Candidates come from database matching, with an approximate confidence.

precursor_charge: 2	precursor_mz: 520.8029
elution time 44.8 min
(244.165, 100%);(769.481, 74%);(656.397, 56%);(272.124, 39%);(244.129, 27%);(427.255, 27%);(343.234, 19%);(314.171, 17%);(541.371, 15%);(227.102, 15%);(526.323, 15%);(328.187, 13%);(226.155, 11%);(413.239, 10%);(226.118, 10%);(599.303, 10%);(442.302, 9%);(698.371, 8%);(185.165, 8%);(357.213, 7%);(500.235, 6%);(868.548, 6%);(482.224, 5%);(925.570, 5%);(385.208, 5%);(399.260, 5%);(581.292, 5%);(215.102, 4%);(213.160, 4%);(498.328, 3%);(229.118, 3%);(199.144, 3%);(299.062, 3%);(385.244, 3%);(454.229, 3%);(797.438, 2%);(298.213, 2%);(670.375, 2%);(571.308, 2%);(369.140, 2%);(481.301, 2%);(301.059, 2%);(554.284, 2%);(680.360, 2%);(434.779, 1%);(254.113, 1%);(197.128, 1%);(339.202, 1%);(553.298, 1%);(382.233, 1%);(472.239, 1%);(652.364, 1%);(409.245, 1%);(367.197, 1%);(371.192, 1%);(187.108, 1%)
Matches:
- LAAELADLPK | tentative
Ion assignments: 226.155: y(2)-H2O, 244.165: y(2), 254.113: internal AAE-H2O, 272.124: internal AAE, 314.171: internal AEL, 357.213: a(4), 367.197: b(4)-H2O, 385.208: b(4), 413.239: internal LADL, 656.397: y(6), 797.438: b(8)

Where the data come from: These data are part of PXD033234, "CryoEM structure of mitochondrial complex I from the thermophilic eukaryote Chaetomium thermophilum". The sample was taken from Thermochaetoides thermophila. The protease here was trypsin. Instrument = Orbitrap Fusion Lumos; fragmentation = HCD.